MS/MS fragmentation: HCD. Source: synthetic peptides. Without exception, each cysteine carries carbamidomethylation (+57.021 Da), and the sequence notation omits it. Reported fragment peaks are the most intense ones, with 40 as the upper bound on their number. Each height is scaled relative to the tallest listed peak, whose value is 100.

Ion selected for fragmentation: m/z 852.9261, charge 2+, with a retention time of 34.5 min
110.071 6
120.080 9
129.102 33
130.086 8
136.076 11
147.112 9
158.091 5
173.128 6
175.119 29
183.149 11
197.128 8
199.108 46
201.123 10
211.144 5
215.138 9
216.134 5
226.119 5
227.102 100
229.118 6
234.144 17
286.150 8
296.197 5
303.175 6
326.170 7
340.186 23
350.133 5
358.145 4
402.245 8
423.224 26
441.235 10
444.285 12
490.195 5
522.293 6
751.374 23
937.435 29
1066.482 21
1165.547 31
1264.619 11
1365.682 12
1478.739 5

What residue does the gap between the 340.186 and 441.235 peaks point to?
Subtraction gives 101.049, which matches the residue mass of threonine (T) (101.048).

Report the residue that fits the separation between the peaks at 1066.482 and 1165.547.
The step is 99.065; valine (V) has residue mass 99.068 and matches it.

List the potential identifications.
PEITVVEGEGYEVQR
Assignment confidence: 0.99
Could also be: -

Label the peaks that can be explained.
175.119: y1, 303.175: y2, 402.245: y3, 751.374: y6, 937.435: y8, 1066.482: y9, 1165.547: y10, 1264.619: y11, 1478.739: y13, 227.102: b2, 340.186: b3, 441.235: b4, 158.091: y1-NH3, 286.150: y2-NH3, 423.224: b4-H2O, 522.293: b5-H2O, 199.108: a2, 173.128: int TV-CO, 197.128: int IT-H2O, 201.123: int TV, 215.138: int IT, 229.118: int VE, 350.133: int EGY, 136.076: immonium Y

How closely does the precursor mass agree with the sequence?
Error +0.6 ppm vs. calculated m/z 852.9256.